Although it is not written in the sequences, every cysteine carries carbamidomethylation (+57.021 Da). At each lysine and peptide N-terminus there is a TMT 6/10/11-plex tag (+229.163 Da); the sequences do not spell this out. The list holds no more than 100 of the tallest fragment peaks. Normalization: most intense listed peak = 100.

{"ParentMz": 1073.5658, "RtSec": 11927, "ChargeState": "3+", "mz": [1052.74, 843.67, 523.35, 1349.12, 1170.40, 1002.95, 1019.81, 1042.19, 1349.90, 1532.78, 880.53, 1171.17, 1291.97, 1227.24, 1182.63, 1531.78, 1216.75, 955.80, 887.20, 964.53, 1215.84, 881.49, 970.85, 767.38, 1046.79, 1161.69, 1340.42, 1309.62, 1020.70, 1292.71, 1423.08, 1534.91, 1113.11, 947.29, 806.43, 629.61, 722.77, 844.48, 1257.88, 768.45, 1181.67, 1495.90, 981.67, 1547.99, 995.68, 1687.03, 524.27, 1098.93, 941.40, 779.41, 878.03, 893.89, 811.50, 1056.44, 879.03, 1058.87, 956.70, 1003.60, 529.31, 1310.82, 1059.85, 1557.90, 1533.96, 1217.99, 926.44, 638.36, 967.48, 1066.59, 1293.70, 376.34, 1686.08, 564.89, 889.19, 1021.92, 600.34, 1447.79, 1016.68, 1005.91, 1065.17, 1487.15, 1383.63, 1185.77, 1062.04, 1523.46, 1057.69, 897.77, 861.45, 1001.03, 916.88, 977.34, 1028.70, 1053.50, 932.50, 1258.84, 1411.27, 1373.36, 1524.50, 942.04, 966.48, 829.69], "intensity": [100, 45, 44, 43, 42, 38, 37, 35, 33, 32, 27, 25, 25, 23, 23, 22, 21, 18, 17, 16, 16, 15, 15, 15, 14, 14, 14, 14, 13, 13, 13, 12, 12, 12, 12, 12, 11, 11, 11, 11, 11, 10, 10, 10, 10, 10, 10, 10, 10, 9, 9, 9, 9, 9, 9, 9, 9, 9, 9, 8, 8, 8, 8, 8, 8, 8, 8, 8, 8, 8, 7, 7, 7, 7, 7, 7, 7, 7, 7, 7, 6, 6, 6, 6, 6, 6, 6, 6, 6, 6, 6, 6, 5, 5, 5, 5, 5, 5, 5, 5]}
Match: AVEEKIEWLESHQDADIEDFK [firm, 99%]
Modifications: only the fixed ones
Theoretical neutral mass: 3217.6752 Da
Precursor error: +0.1 ppm
Cleavages seen: 14 of 20
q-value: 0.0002
Taxon: Rattus norvegicus
Neutral mass: 3217.676 Da
Stretches of unproven order: A1-E3, E4-I6, L9-E10, I17-E18
Marked peaks: 843.67 -> b10++, 523.35 -> y2, 1349.12 -> b19++, 1170.40 -> b16++, 1019.81 -> b13++, 880.53 -> y5, 955.80 -> b12++, 887.20 -> b11++, 881.49 -> y5 isotope, 767.38 -> y4 or y11++, 1309.62 -> y9, 1292.71 -> y9-NH3, 629.61 -> b7++, 722.77 -> b8++, 1257.88 -> b7, 1181.67 -> y8, 981.67 -> y14++, 995.68 -> y6, 524.27 -> y2 isotope, 878.03 -> b11-H2O++, 529.31 -> b3, 638.36 -> y3, 1066.59 -> y7, 1293.70 -> y9-NH3 isotope, 376.34 -> y1, 1686.08 -> b10, 564.89 -> b6++, 1258.84 -> b7 isotope

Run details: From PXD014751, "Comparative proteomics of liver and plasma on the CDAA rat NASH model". Sample origin: Rattus norvegicus. Sample conditions: strain: Han Wistar (RjHan:WI); time: 12 weeks on diet; diet: CDAA and CSAA animals mixed in one TMT plex. The proteins had been digested by trypsin. Spectra from Orbitrap Fusion Lumos, fragmentation method CID. Fragment masses are of low resolution, good to about 0.5 m/z.